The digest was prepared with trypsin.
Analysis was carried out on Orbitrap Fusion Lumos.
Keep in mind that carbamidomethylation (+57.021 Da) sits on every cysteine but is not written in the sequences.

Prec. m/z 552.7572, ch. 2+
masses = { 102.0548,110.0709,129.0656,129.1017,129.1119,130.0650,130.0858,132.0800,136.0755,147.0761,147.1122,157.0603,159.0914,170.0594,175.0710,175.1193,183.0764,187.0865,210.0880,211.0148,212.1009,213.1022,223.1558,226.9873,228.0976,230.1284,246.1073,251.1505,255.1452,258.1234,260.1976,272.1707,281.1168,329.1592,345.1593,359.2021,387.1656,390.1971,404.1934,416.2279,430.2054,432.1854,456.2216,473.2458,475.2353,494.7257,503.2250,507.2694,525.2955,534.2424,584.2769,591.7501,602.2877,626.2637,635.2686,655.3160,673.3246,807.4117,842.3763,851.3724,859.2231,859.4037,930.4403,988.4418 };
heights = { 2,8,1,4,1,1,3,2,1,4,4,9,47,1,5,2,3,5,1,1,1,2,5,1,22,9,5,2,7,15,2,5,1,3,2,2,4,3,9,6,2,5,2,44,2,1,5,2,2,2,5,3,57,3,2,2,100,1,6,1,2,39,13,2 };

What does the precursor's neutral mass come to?
Applying (m/z − 1.00728) × 2 yields 1103.500 Da.

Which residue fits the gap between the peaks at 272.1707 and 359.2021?
Here the gap is 87.0314, a match for serine (S) with its residue mass of 87.0320.

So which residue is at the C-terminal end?
Arginine, symbol R.

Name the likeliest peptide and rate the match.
{"SSAWAEGGSPR": "confident"}

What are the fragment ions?
Imm-E = 102.05, Imm-R = 129.11, a2 = 147.08, b2-H2O = 157.06, Imm-W = 159.09, b2 = 175.07, y1 = 175.12, b3-H2O = 228.10, int AW-CO = 230.13, b3 = 246.11, y2-NH3 = 255.15, int AW = 258.12, y2 = 272.17, int AWA = 329.16, y3 = 359.20, int WAE = 387.17, a4 = 404.19, y4 = 416.23, y8 2+ = 430.21, b4 = 432.19, y5-NH3 = 456.22, y5 = 473.25, b5 = 503.23, y6-H2O = 584.28, y6 = 602.29, y7-H2O = 655.32, y7 = 673.32, y8-NH3 = 842.38, y8 = 859.40, y9 = 930.44

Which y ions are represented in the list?
y1, y2, y3, y4, y5, y6, y7, y8 and y9.